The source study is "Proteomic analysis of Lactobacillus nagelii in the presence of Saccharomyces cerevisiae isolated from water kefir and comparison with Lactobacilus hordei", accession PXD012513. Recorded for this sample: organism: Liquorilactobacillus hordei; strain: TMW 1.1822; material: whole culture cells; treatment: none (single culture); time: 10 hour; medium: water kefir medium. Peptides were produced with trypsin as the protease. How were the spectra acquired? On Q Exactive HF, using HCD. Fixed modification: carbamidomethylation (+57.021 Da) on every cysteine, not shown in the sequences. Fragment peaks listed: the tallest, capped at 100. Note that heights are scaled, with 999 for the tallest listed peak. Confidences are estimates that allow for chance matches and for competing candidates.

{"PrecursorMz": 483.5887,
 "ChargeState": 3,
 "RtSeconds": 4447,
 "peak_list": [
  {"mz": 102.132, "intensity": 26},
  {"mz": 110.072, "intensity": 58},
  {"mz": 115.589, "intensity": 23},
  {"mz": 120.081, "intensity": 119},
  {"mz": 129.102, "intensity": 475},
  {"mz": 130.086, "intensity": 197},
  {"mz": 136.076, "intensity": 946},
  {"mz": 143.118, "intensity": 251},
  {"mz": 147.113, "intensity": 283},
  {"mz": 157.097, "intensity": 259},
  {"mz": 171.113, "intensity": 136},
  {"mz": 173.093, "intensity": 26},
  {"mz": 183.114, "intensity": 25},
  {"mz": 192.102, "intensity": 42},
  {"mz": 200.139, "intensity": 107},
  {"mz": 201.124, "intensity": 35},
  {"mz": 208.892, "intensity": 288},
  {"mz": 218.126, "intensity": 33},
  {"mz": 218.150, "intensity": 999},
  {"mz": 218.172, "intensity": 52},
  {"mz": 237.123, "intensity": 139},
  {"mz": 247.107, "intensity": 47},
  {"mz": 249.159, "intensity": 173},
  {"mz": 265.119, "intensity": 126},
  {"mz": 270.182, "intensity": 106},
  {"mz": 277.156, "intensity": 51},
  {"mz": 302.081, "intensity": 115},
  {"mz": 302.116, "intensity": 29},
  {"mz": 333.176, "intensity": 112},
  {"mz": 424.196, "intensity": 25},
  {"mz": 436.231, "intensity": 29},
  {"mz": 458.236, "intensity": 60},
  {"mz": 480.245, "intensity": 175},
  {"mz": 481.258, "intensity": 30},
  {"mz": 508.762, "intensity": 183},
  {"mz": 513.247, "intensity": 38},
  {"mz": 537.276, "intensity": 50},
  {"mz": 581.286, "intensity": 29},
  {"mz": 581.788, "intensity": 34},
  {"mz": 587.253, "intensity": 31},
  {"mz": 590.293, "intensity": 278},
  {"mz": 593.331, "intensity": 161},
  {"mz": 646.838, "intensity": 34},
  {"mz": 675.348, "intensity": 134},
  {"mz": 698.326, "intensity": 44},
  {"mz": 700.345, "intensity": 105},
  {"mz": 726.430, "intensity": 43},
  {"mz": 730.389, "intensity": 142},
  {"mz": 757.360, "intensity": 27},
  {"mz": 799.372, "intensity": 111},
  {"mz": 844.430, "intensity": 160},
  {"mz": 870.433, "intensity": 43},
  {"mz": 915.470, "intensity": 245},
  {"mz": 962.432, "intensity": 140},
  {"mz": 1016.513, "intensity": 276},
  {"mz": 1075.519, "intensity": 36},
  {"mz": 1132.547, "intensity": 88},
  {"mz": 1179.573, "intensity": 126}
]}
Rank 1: VGLYTANHLFDAK - confident, 99%
Formula: C67H101N17O19 | Precursor mass error: -1.2 ppm | Intensity explained: 83% | Cleavages seen: 12 of 12 | Protein: Acetyltransferase (BSQ49_03850, A0A3Q8CCR2) | Position in protein: 107-119 | Residues the ladder does not order: none
Fragment matches: {"imm(H)": 110.072, "imm(F)": 120.081, "a2+": 129.102, "y1-NH3+": 130.086, "imm(Y)": 136.076, "internal GL-CO": 143.118, "y1+": 147.113, "b2+": 157.097, "internal GL": 171.113, "internal TA": 173.093, "y2-H2O+": 200.139, "y2-NH3+": 201.124, "y2+": 218.150, "internal YT-CO": 237.123, "internal YT-H2O": 247.107, "internal LY-CO": 249.159, "internal YT": 265.119, "b3+": 270.182, "internal LY": 277.156, "y3+": 333.176, "internal TANH": 424.196, "internal ANHL": 436.231, "y8++": 458.236, "y4+": 480.245, "y9++": 508.762, "internal HLFD": 513.247, "y10-H2O++": 581.286, "y10-NH3++": 581.788, "y10++": 590.293, "y5+": 593.331, "y11++": 646.838, "y12++": 675.348, "y6+": 730.389, "y7+": 844.430, "y8+": 915.470, "y9+": 1016.513, "y10+": 1179.573}